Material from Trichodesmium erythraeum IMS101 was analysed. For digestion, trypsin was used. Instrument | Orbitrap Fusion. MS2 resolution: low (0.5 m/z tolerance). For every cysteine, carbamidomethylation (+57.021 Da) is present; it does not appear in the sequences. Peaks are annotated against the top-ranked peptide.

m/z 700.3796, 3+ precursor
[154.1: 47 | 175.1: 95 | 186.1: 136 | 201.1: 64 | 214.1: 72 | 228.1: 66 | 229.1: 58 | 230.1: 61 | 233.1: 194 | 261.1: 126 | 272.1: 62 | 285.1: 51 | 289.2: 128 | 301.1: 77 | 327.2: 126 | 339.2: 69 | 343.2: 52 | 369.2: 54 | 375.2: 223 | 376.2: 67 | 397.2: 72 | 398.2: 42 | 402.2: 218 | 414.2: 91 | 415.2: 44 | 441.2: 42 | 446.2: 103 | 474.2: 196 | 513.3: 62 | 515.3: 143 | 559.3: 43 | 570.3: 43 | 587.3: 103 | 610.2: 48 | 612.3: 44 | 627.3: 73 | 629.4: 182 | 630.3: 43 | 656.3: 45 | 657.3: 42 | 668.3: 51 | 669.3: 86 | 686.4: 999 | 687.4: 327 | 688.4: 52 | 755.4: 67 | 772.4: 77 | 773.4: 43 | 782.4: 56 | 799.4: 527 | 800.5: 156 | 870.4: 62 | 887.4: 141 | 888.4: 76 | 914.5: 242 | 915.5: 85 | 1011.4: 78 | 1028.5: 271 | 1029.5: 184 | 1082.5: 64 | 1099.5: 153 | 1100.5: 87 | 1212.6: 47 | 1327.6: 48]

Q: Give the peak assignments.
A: {"175.1": "y(1)", "289.2": "y(2)", "402.2": "y(3)", "515.3": "y(4)", "629.4": "y(5)", "686.4": "y(6)", "799.4": "y(7)", "914.5": "y(8)", "1028.5": "y(9)", "1099.5": "y(10)", "1212.6": "y(11)", "1327.6": "y(12)", "261.1": "b(2)", "375.2": "b(3)", "474.2": "b(4)", "587.3": "b(5)", "772.4": "b(7)", "887.4": "b(8)", "272.1": "y(2)-NH3", "612.3": "y(5)-NH3", "668.3": "y(6)-H2O", "669.3": "y(6)-NH3", "782.4": "y(7)-NH3", "1011.4": "y(9)-NH3", "570.3": "b(5)-NH3", "755.4": "b(7)-NH3", "870.4": "b(8)-NH3", "233.1": "a(2)", "446.2": "a(4)", "559.3": "a(5)", "376.2": "b(3) isotope", "630.3": "y(5) isotope", "687.4": "y(6) isotope", "773.4": "b(7) isotope", "800.5": "y(7) isotope", "888.4": "b(8) isotope", "915.5": "y(8) isotope", "1029.5": "y(9) isotope", "1100.5": "y(10) isotope"}

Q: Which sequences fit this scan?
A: FINVLNADLANDLGNLLNR
Chance of being right: 99%